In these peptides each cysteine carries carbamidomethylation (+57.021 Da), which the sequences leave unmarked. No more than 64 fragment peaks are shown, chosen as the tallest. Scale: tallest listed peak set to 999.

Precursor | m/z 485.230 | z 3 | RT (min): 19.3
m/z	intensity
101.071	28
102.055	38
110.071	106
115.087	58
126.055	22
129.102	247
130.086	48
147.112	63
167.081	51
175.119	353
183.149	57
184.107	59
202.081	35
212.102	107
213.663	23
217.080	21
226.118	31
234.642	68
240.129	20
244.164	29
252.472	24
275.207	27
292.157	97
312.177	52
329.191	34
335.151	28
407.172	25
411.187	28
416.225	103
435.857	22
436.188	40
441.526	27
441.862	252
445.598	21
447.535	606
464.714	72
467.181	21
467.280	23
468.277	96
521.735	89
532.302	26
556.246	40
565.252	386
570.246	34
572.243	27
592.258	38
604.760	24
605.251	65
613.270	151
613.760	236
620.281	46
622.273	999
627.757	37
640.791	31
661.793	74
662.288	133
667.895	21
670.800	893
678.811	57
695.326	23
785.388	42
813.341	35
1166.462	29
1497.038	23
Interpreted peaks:
102.055 imm E
110.071 imm H
175.119 y1
183.149 a2
184.107 internal PN-CO
202.081 internal NS
212.102 internal PN
217.080 internal SE
234.642 y3++
292.157 y4++
312.177 y2
447.535 y11+++
464.714 y7++
468.277 y3
521.735 y8++
556.246 y9-H2O++
565.252 y9++
613.270 y10-H2O++
613.760 y10-NH3++
622.273 y10++
661.793 y11-H2O++
662.288 y11-NH3++
670.800 y11++
695.326 y5-NH3
Ranking:
- IPNSNSEEDRHR (almost certain)
Mods: none
Formula: C57H92N22O23
Monoisotopic mass: 1452.6706 Da
Protein: Transmembrane 4 L6 family member 20 (Tm4sf20, Q9CQY8)
Location: 171-182
Measured neutral mass: 1452.668 Da
Residues whose order the peaks leave open: S6-E8

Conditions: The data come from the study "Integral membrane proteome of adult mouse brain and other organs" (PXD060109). Biological source: Mus musculus. Recorded for this sample: genotype: wild type; material: intestine; extract: integral membrane fraction (carbonate-extracted); time: adult. Digest: trypsin.